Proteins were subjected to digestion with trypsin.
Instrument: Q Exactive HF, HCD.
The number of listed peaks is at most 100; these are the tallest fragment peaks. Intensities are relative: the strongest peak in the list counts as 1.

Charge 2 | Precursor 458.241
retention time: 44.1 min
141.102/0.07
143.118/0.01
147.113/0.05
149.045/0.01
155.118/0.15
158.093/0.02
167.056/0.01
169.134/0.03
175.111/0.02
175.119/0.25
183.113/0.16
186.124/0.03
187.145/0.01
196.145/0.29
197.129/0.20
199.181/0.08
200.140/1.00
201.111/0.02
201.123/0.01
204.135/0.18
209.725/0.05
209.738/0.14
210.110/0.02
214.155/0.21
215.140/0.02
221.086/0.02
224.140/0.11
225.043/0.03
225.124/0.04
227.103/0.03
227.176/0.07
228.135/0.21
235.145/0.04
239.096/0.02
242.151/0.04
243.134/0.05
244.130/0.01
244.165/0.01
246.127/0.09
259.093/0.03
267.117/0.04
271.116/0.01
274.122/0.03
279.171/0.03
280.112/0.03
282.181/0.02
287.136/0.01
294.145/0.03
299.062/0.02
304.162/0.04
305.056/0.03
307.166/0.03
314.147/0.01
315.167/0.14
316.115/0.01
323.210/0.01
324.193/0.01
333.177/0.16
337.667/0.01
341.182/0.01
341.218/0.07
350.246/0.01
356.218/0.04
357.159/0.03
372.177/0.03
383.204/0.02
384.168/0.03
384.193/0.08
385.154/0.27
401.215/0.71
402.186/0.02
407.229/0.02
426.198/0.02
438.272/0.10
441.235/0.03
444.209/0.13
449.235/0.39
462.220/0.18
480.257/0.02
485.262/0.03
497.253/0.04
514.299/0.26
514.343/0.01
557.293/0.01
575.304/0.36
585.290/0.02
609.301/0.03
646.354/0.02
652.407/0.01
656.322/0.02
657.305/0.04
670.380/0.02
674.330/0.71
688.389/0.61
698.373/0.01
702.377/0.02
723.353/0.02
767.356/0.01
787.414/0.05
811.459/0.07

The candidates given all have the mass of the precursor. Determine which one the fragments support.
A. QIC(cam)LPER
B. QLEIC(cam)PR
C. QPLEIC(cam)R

The answer is A, QIC(cam)LPER.

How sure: 0.99
Marked peaks:
- 175.119: y1 +R
- 304.162: y2 +E
- 401.215: y3 +P
- 514.299: y4 +L
- 674.330: y5 +C(cam)
- 337.667: y5²⁺
- 787.414: y6 +I
- 242.151: b2 +QI
- 402.186: b3 +C(cam)
- 158.093: y1-NH3
- 287.136: y2-NH3
- 383.204: y3-H2O
- 384.193: y3-NH3
- 656.322: y5-H2O
- 657.305: y5-NH3
- 224.140: b2-H2O
- 225.124: b2-NH3
- 384.168: b3-H2O
- 385.154: b3-NH3
- 497.253: b4-H2O
- 723.353: b6-H2O
- 214.155: a2
- 449.235: p-H2O²⁺